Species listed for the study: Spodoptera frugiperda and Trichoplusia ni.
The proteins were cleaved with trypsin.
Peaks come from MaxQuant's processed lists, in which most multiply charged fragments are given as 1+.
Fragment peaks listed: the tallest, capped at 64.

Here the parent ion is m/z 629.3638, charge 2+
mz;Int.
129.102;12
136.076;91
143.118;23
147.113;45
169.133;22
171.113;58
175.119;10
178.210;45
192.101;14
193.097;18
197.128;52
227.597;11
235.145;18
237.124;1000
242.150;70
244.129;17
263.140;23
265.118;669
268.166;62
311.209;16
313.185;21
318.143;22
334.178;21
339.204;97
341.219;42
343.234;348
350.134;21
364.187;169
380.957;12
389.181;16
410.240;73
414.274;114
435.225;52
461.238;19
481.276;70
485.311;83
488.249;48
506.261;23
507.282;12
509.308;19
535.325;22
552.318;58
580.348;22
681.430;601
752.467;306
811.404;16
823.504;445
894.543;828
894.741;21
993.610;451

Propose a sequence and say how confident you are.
{"TYVAAAPVAAPVK": "99%"}

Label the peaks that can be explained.
mz,ion
129.102,y1-H2O+
136.076,imm. Y
143.118,internal VA-CO
147.113,y1+
169.133,internal PV-CO
171.113,internal VA
197.128,internal PV
235.145,internal YV-CO
237.124,a2+
242.150,internal VAA
263.140,internal YV
265.118,b2+
268.166,internal APV
313.185,internal VAAA
334.178,internal YVA
339.204,internal AAPV
341.219,y7++
343.234,y3+
364.187,b3+
414.274,y4+
435.225,b4+
485.311,y5+
488.249,b5-H2O+
506.261,b5+
535.325,internal PVAAPV
681.430,y7+
752.467,y8+
823.504,y9+
894.543,y10+
993.610,y11+

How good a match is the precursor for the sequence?
That is an error of +0.1 ppm, since the calculated m/z is 629.3637.

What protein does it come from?
Protein KRTCAP2 homolog (LOC113506265, A0A7E5WXL8, Trichoplusia ni), residues 155 to 167.

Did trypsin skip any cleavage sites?
Zero.